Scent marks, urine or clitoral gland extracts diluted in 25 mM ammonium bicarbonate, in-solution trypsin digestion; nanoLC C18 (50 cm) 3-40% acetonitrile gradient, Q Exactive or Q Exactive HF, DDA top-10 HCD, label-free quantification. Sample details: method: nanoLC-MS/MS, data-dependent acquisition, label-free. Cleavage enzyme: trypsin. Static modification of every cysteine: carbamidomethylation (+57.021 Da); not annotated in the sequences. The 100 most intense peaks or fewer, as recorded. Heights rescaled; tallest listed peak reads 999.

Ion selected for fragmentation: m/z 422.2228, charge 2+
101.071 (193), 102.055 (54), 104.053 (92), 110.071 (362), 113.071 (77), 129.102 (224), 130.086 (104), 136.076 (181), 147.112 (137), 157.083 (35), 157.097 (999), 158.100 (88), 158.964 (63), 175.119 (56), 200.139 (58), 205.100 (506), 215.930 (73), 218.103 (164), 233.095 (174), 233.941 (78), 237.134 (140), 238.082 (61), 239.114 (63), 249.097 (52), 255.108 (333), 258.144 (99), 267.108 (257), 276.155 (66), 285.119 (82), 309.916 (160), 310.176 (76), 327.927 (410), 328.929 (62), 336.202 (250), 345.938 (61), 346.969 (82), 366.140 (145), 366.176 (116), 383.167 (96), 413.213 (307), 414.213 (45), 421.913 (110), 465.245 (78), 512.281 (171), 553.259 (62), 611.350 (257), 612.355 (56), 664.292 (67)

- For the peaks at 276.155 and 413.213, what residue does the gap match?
  The gap is 137.058, which matches histidine (H), residue mass 137.059.

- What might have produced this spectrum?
  TMVVHEK
Estimated confidence: very strong, 99%

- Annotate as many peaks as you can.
  - 205.100: a2+
- 110.071: imm(H)
- 413.213: y3+
- 611.350: y5+
- 336.202: internal-VVH
- 129.102: y1-H2O+
- 233.095: b2+
- 512.281: y4+
- 147.112: y1+
- 366.176: internal-VHE
- 130.086: y1-NH3+
- 258.144: y2-H2O+
- 104.053: imm(M)
- 465.245: internal-VVHE
- 276.155: y2+
- 612.355: y5+ isotope
- 102.055: imm(E)
- 414.213: y3+ isotope

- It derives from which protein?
  Superoxide dismutase [Cu-Zn] (Sod1, P07632), residues 117 to 123 (not unique: other genes encoding it, 1).